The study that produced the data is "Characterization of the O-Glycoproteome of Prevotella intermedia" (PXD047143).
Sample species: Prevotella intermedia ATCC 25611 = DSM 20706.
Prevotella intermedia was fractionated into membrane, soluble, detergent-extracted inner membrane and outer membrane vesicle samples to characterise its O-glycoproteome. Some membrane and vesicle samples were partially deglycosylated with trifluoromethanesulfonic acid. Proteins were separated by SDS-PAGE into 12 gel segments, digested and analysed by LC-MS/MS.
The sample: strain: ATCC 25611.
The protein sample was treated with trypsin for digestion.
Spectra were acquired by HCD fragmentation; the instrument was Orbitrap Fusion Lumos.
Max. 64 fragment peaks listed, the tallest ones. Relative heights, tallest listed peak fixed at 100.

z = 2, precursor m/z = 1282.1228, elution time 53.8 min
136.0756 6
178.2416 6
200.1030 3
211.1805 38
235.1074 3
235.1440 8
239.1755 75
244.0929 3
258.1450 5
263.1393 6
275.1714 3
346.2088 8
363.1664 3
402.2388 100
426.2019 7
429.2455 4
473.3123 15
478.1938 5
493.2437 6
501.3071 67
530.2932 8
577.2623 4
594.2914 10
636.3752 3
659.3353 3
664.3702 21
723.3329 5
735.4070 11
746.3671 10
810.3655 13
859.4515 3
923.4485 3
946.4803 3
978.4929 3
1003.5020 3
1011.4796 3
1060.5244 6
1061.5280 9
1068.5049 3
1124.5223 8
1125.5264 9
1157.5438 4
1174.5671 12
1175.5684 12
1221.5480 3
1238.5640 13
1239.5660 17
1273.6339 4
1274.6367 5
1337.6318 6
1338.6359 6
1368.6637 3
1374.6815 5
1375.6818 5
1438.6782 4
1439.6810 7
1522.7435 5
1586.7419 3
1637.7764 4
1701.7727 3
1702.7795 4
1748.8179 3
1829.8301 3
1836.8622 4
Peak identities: 275.1714 -> y2; 346.2088 -> y3; 493.2437 -> y4; 594.2914 -> y5; 723.3329 -> y6; 810.3655 -> y7; 923.4485 -> y8; 1124.5223 -> y11; 1238.5640 -> y12; 1337.6318 -> y13; 1438.6782 -> y14; 239.1755 -> b2; 402.2388 -> b3; 501.3071 -> b4; 664.3702 -> b5; 735.4070 -> b6; 978.4929 -> b8; 258.1450 -> y2-NH3; 429.2455 -> y4-CH4SO; 530.2932 -> y5-CH4SO; 577.2623 -> y5-NH3; 659.3353 -> y6-CH4SO; 746.3671 -> y7-CH4SO; 859.4515 -> y8-CH4SO; 946.4803 -> y9-CH4SO; 1003.5020 -> y10-CH4SO; 1060.5244 -> y11-CH4SO; 1174.5671 -> y12-CH4SO; 1221.5480 -> y12-NH3; 1273.6339 -> y13-CH4SO; 1374.6815 -> y14-CH4SO; 211.1805 -> a2; 473.3123 -> a4; 636.3752 -> a5; 200.1030 -> int(AQ); 235.1074 -> int(YA); 235.1440 -> int(VY-CO); 244.0929 -> int(QD); 263.1393 -> int(VY); 363.1664 -> int(YAQ); 426.2019 -> int(YVY); 478.1938 -> int(YAQD); 136.0756 -> Imm-Y; 1125.5264 -> y11 isotope; 1175.5684 -> y12-CH4SO isotope; 1239.5660 -> y12 isotope; 1274.6367 -> y13-CH4SO isotope; 1338.6359 -> y13 isotope; 1375.6818 -> y14-CH4SO isotope
Peptide call: [+26.0157]-LVYVYAQDFTVNGGSLSETM[+15.9949]AQK
Probability: 90%
Close rivals: nothing close
PTMs: an acetaldehyde adduct on the N-terminus and oxidation on M20 | Monoisotopic mass: 2562.2312 Da | Error: -0.1 ppm | Intensity explained: 90% | Bonds covered: 17 of 22 | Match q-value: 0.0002 | Order not fixed by the main ion series: L1-V2, Q7-D8, G13-S15, Q22-K23